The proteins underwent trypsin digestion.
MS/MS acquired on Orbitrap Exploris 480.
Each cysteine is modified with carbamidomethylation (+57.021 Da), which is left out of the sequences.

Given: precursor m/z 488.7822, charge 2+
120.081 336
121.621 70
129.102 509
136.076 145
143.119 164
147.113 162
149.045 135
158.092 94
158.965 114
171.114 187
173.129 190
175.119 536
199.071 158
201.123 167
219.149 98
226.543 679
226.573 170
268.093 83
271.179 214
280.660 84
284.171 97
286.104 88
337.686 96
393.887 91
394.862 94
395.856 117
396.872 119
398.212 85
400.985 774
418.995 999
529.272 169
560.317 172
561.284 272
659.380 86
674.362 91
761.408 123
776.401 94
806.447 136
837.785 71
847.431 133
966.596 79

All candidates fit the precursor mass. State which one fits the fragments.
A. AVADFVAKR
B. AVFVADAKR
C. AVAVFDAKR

AVFVADAKR, labeled B. The b and y ions that match come to 4 for A, 7 for B and 4 for C.

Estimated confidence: 98%
Annotation: 120.081 -> F immonium, 143.119 -> a2, 158.092 -> y1-NH3, 171.114 -> b2, 175.119 -> y1, 280.660 -> y5++, 560.317 -> y5, 659.380 -> y6, 674.362 -> b7, 806.447 -> y7